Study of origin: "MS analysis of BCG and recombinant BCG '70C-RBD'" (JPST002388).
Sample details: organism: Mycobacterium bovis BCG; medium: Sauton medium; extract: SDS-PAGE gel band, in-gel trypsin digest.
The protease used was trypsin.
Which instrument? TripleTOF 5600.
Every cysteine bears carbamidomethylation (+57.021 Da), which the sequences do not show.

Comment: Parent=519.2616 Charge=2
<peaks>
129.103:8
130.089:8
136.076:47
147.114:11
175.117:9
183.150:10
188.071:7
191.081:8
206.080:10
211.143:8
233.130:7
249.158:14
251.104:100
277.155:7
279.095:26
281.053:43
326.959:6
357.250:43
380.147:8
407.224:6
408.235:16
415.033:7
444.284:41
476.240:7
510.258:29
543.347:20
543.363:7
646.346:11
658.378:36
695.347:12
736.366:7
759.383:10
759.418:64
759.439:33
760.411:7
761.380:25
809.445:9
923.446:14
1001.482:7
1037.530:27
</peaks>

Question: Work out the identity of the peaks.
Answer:
147.114,y1 +K
357.250,y3 +PL
444.284,y4 +S
543.347,y5 +V
658.378,y6 +D
759.418,y7 +T
279.095,b2 +DY
380.147,b3 +T
129.103,y1-H2O
130.089,y1-NH3
251.104,a2
510.258,p-H2O^2+
1037.530,p
183.150,internal PL-CO
211.143,internal PL
136.076,immonium Y
760.411,y7 M+1

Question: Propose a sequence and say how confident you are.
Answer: DYTDVSPLK
Match probability: 99%

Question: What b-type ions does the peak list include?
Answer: b2 and b3.

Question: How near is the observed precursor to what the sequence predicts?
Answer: The computed m/z is 519.2611; the error is therefore +0.9 ppm.